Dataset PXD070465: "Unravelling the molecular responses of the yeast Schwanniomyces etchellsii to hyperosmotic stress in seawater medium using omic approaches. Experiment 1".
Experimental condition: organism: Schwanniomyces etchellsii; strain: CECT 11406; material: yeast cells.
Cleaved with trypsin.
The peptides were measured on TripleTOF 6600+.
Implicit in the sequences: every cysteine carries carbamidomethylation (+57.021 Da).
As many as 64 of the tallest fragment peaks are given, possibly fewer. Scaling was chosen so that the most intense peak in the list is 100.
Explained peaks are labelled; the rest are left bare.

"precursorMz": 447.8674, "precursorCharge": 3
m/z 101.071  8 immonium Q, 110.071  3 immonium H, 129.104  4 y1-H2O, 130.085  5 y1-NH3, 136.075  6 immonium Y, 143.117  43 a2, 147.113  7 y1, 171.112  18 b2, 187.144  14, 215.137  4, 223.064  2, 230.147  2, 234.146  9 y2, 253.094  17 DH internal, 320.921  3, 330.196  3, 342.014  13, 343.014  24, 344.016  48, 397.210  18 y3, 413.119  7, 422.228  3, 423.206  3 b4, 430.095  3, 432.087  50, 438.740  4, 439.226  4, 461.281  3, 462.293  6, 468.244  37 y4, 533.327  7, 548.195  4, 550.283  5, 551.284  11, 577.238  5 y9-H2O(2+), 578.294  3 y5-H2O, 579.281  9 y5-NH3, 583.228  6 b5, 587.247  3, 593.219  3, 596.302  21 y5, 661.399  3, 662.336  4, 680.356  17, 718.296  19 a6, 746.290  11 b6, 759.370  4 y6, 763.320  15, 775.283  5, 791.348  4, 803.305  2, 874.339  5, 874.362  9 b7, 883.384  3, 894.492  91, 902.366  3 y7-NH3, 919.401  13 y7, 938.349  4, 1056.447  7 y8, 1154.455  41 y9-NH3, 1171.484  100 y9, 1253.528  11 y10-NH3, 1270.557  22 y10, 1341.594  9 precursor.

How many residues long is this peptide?
Peptide length = 11 residues.

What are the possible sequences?
AVDHCYQAYSK - almost certain

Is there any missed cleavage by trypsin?
There are none.

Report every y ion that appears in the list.
y1, y2, y3, y4, y5, y6, y7, y8, y9 and y10.